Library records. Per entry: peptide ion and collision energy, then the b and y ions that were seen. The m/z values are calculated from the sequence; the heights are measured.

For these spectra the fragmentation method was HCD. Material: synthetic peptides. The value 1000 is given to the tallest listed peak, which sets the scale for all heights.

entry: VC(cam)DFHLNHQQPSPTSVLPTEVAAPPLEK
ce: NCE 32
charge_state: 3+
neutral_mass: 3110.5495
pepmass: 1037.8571
mass_to_charge: [147.113, 260.106, 276.155, 375.133, 486.292, 576.256, 583.345, 640.285, 654.382, 659.261, 688.812, 725.419, 732.328, 772.345, 780.854, 824.488, 831.378, 874.894, 886.388, 924.428, 953.530, 980.970, 1023.447, 1029.497, 1054.578, 1144.542, 1151.631, 1194.076, 1229.595, 1264.715, 1279.564, 1363.783, 1450.815, 1463.648, 1648.916, 1833.000, 1960.933]
i: [10, 30, 20, 60, 70, 50, 1000, 190, 170, 70, 20, 110, 120, 70, 10, 50, 50, 80, 50, 100, 40, 130, 70, 10, 50, 10, 430, 10, 10, 80, 220, 10, 20, 50, 20, 20, 20]
ann: ["y1", "b2", "y2", "b3", "y4", "b9^2+", "y5", "b10^2+", "y6", "b5", "b11^2+", "y7", "b12^2+", "b6", "b13^2+", "y8", "b14^2+", "b15^2+", "b7", "b16^2+", "y9", "b17^2+", "b8", "b18^2+", "y10", "b20^2+", "y11", "b21^2+", "b22^2+", "y12", "b10", "y13", "y14", "b12", "y16", "y18", "b17"]

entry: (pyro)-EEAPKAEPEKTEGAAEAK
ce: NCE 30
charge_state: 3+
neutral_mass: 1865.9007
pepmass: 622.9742
mass_to_charge: [147.113, 218.150, 241.082, 312.119, 347.193, 369.177, 388.693, 409.172, 417.703, 418.230, 452.740, 489.267, 517.262, 537.267, 546.288, 565.788, 596.796, 608.304, 630.309, 661.317, 665.828, 675.331, 689.828, 725.346, 729.875, 737.346, 760.865, 776.378, 778.402, 813.920, 825.386, 834.399, 860.905, 904.473, 963.442, 1033.516, 1091.537, 1130.569]
i: [300, 1000, 90, 80, 70, 20, 110, 30, 10, 80, 380, 70, 30, 100, 670, 1000, 250, 230, 100, 180, 270, 510, 20, 30, 140, 920, 60, 990, 280, 40, 260, 40, 80, 130, 470, 30, 130, 40]
ann: ["y1", "y2", "b2", "b3", "y3", "b7^2+", "y8^2+", "b4", "b8^2+", "y4", "y9^2+", "y5", "y10^2+", "b5", "y6", "y11^2+", "b11^2+", "b6", "y12^2+", "b12^2+", "y13^2+", "y7", "b13^2+", "b14^2+", "y14^2+", "b7", "b15^2+", "y8", "y15^2+", "y16^2+", "b16^2+", "b8", "b17^2+", "y9", "b9", "y10", "b10", "y11"]

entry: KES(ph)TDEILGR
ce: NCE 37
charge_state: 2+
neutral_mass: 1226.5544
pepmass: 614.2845
mass_to_charge: [175.119, 232.140, 258.145, 345.224, 458.309, 587.351, 702.378, 803.426, 970.424]
i: [1000, 290, 565, 290, 377, 754, 348, 638, 58]
ann: ["y1", "y2", "b2", "y3", "y4", "y5", "y6", "y7", "y8"]

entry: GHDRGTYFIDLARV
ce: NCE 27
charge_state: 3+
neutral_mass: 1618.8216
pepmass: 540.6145
mass_to_charge: [195.088, 274.187, 310.115, 312.646, 343.713, 345.224, 394.178, 417.248, 458.309, 467.712, 524.254, 573.336, 581.767, 624.285, 638.309, 655.864, 686.420, 713.378, 787.348, 833.488, 934.417, 996.551, 1162.528]
i: [70, 20, 10, 60, 60, 140, 300, 40, 270, 730, 270, 1000, 210, 50, 30, 20, 430, 200, 250, 130, 310, 20, 10]
ann: ["b2", "y2", "b3", "b6^2+", "y6^2+", "y3", "b7^2+", "y7^2+", "y4", "b8^2+", "b9^2+", "y5", "b10^2+", "b6", "b11^2+", "y11^2+", "y6", "y12^2+", "b7", "y7", "b8", "y8", "b10"]

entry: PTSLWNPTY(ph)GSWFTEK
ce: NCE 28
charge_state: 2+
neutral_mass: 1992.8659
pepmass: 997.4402
mass_to_charge: [147.113, 199.108, 276.155, 286.140, 377.203, 399.224, 524.271, 585.303, 648.271, 699.346, 710.351, 797.383, 798.332, 854.404, 898.390, 1097.434, 1140.476, 1198.482, 1295.534, 1409.577, 1595.657]
i: [40, 70, 20, 120, 100, 200, 80, 170, 90, 280, 60, 30, 20, 150, 10, 60, 10, 80, 1000, 390, 200]
ann: ["y1", "b2", "y2", "b3", "y3", "b4", "y4", "b5", "y10^2+", "b6", "y5", "y6", "y12^2+", "y7", "y14^2+", "y8", "b9", "y9", "y10", "y11", "y12"]

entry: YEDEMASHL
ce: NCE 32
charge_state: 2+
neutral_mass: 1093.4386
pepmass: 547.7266
mass_to_charge: [132.102, 269.161, 293.113, 356.193, 408.140, 427.230, 558.270, 687.313, 802.340, 931.383]
i: [90, 600, 370, 350, 140, 290, 270, 180, 1000, 340]
ann: ["y1", "y2", "b2", "y3", "b3", "y4", "y5", "y6", "y7", "y8"]

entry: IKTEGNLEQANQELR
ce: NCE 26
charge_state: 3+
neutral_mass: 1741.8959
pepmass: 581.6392
mass_to_charge: [175.119, 242.186, 273.156, 288.203, 322.174, 330.177, 343.234, 365.696, 378.716, 417.246, 429.725, 443.237, 472.277, 494.246, 507.267, 529.298, 542.785, 545.304, 550.788, 599.807, 636.321, 643.341, 659.347, 663.836, 730.384, 751.366, 756.425, 815.413, 858.443, 885.468, 987.485, 1013.526, 1084.563, 1100.569, 1198.606]
i: [160, 130, 30, 190, 40, 110, 30, 70, 100, 270, 160, 240, 70, 40, 220, 70, 80, 380, 30, 50, 20, 390, 940, 50, 1000, 40, 430, 60, 870, 330, 160, 120, 70, 10, 20]
ann: ["y1", "b2", "y4^2+", "y2", "b6^2+", "y5^2+", "b3", "y6^2+", "b7^2+", "y3", "y7^2+", "b8^2+", "b4", "y8^2+", "b9^2+", "b5", "b10^2+", "y4", "y9^2+", "b11^2+", "y11^2+", "b6", "y5", "b12^2+", "y6", "y13^2+", "b7", "y14^2+", "y7", "b8", "y8", "b9", "b10", "y9", "b11"]

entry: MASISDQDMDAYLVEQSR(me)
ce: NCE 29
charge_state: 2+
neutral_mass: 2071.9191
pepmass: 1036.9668
mass_to_charge: [189.135, 203.085, 276.167, 290.117, 404.225, 533.268, 632.336, 745.420, 848.345, 908.484, 979.521, 1094.548, 1225.588, 1340.615, 1468.674, 1583.701, 1670.733]
i: [100, 130, 140, 600, 150, 1000, 630, 700, 110, 530, 600, 580, 620, 650, 370, 480, 860]
ann: ["y1", "b2", "y2", "b3", "y3", "y4", "y5", "y6", "b8", "y7", "y8", "y9", "y10", "y11", "y12", "y13", "y14"]

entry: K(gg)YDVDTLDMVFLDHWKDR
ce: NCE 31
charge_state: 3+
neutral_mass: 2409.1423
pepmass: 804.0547
mass_to_charge: [136.074, 175.119, 290.146, 371.193, 406.208, 418.241, 521.235, 532.748, 558.783, 604.320, 608.317, 620.304, 673.837, 731.351, 735.331, 741.379, 787.893, 836.378, 838.417, 856.406, 895.930, 945.464, 1002.978, 1064.490, 1084.510, 1116.558, 1215.627, 1346.667, 1461.694]
i: [120, 240, 60, 200, 240, 110, 150, 110, 200, 200, 80, 200, 160, 80, 70, 360, 100, 80, 340, 300, 560, 330, 1000, 170, 390, 440, 170, 60, 100]
ann: ["imm Y", "y1", "y2", "y5^2+", "b2", "y3", "b3", "b8^2+", "y8^2+", "y4", "y9^2+", "b4", "y10^2+", "y11^2+", "b5", "y5", "y12^2+", "b6", "y13^2+", "y6", "y14^2+", "y15^2+", "y16^2+", "b8", "y17^2+", "y8", "y9", "y10", "y11"]